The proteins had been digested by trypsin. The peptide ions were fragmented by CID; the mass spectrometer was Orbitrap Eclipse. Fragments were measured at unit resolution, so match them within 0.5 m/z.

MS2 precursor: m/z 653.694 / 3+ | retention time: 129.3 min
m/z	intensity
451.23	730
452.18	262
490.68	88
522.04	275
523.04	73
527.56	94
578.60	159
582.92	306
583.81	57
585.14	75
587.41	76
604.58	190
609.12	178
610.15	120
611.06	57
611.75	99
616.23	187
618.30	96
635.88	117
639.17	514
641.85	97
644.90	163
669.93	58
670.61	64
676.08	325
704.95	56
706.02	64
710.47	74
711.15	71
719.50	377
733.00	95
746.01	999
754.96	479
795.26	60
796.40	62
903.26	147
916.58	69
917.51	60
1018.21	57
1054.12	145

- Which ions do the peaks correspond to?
  b12-H2O(2+) (746.01), y1 (451.23), b12(2+) (754.96), b11(2+) (719.50), b10(2+) (676.08), b8(2+) (582.92), y2 (522.04), y3 (609.12), b6 (903.26), b9(2+) (611.75), b4 (733.00), y8(2+) (585.14), y2+i (523.04), y5 (795.26)

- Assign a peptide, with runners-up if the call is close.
  * [TMTpro]-GELEGINFGESAK[TMTpro]	99%

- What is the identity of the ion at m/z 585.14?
  m/z: 585.14 | Ion: y8(2+) | Description: the last 8 residues (INFGESAK), charge 2+

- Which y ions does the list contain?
  y1, y2, y3, y5 and y8.